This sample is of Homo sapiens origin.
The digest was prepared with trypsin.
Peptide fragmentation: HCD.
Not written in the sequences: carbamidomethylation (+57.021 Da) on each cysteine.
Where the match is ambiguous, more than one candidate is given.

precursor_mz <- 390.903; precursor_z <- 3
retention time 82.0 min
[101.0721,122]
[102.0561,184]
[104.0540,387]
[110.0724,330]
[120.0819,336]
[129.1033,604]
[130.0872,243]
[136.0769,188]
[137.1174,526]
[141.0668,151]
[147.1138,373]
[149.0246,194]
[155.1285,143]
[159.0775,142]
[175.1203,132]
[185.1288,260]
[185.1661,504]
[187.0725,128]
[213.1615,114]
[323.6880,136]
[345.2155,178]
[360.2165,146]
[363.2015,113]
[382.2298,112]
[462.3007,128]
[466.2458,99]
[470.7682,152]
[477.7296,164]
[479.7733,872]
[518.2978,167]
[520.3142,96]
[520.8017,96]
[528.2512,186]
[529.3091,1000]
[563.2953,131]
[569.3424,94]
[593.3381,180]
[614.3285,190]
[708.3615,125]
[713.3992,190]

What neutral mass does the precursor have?
Multiplying (m/z − 1.00728) by 3 gives a neutral mass of 1169.687 Da.

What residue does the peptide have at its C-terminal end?
Lysine [K].

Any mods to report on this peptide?
No reportable modification.

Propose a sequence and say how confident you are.
LVERALGSPTK (prob. 99%)

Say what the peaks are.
{"y10^2+": 529.3091, "y9^2+": 479.7733, "y1-18": 129.1033, "a2": 185.1661, "y1": 147.1138, "y1-17": 130.0872, "immonium E": 102.0561, "y3": 345.2155, "y9-18^2+": 470.7682, "b2": 213.1615, "b5": 569.3424}